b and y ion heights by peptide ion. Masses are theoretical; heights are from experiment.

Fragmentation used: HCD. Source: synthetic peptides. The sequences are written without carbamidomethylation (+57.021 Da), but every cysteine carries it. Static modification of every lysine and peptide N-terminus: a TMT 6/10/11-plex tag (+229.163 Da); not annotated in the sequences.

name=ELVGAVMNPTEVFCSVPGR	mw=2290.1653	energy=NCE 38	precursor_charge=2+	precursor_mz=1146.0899
|Peak|MZ|RelativeIntensity|assignment|
|---:|---:|---:|---:|
|1|175.119|13|y(1)|
|2|329.193|49|y(3)|
|3|359.213|100|b(1)|
|4|428.262|8|y(4)|
|5|472.297|92|b(2)|
|6|515.294|9|y(5)|
|7|571.365|42|b(3)|
|8|628.387|43|b(4)|
|9|699.424|60|b(5)|
|10|798.492|45|b(6)|
|11|822.393|8|y(7)|
|12|921.461|26|y(8)|
|13|929.533|22|b(7)|
|14|1043.576|32|b(8)|
|15|1248.604|39|y(11)|
|16|1362.647|17|y(12)|
|17|1493.688|19|y(13)|
|18|1720.815|23|y(16)|

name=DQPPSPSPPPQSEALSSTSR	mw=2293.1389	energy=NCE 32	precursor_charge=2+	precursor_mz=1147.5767
|Peak|MZ|RelativeIntensity|assignment|
|---:|---:|---:|---:|
|1|175.119|5|y(1)|
|2|262.151|3|y(2)|
|3|345.197|52|b(1)|
|4|363.199|2|y(3)|
|5|450.231|5|y(4)|
|6|473.256|95|b(2)|
|7|537.263|8|y(5)|
|8|570.308|27|b(3)|
|9|630.315|2|y(12)^2+|
|10|650.347|4|y(6)|
|11|667.361|2|b(4)|
|12|678.841|15|y(13)^2+|
|13|721.384|13|y(7)|
|14|754.393|36|b(5)|
|15|770.884|2|y(15)^2+|
|16|814.400|2|y(16)^2+|
|17|850.427|3|y(8)|
|18|851.446|2|b(6)|
|19|862.926|4|y(17)^2+|
|20|911.453|100|y(18)^2+|
|21|937.458|6|y(9)|
|22|938.478|41|b(7)|
|23|975.482|2|y(19)^2+|
|24|1035.531|3|b(8)|
|25|1132.584|6|b(9)|
|26|1162.570|5|y(11)|
|27|1259.623|9|y(12)|
|28|1356.675|26|y(13)|
|29|1357.695|16|b(11)|
|30|1443.707|1|y(14)|
|31|1444.727|1|b(12)|
|32|1540.760|10|y(15)|
|33|1573.770|2|b(13)|
|34|1627.792|2|y(16)|
|35|1724.845|5|y(17)|
|36|1821.898|6|y(18)|

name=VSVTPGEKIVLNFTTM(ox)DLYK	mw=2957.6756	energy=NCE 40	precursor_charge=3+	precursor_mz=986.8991
|Peak|MZ|RelativeIntensity|assignment|
|---:|---:|---:|---:|
|1|329.239|78|b(1)|
|2|376.276|100|y(1)|
|3|384.229|3|y(4)^2+|
|4|416.271|93|b(2)|
|5|515.339|75|b(3)|
|6|539.339|68|y(2)|
|7|616.387|96|b(4)|
|8|628.884|88|b(8)^2+|
|9|652.423|96|y(3)|
|10|685.426|84|b(9)^2+|
|11|734.961|81|b(10)^2+|
|12|767.450|34|y(4)|
|13|770.461|8|b(6)|
|14|791.503|33|b(11)^2+|
|15|848.524|56|b(12)^2+|
|16|899.504|31|b(7)|
|17|914.485|3|y(5)|
|18|922.058|13|b(13)^2+|
|19|972.582|9|b(14)^2+|
|20|1095.118|3|y(14)^2+|
|21|1116.581|5|y(7)|
|22|1256.761|11|b(8)|
|23|1468.914|4|b(10)|

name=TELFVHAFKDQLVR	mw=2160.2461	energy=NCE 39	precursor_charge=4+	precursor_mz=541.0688
|Peak|MZ|RelativeIntensity|assignment|
|---:|---:|---:|---:|
|1|175.119|20|y(1)|
|2|274.187|2|y(2)|
|3|331.218|4|b(1)|
|4|387.271|2|y(3)|
|5|448.265|43|y(9)^3+|
|6|460.260|34|b(2)|
|7|478.774|15|b(6)^2+|
|8|481.287|4|y(10)^3+|
|9|494.311|9|y(6)^2+|
|10|511.306|2|b(9)^3+|
|11|514.292|6|b(7)^2+|
|12|515.330|21|y(4)|
|13|530.310|1|y(11)^3+|
|14|549.648|8|b(10)^3+|
|15|567.845|49|y(7)^2+|
|16|568.005|2|y(12)^3+|
|17|573.345|60|b(3)|
|18|592.335|8|b(11)^3+|
|19|603.364|100|y(8)^2+|
|20|630.029|3|b(12)^3+|
|21|630.357|6|y(5)|
|22|663.052|1|b(13)^3+|
|23|671.893|58|y(9)^2+|
|24|720.413|52|b(4)|
|25|721.427|27|y(10)^2+|
|26|794.962|3|y(11)^2+|
|27|819.481|25|b(5)|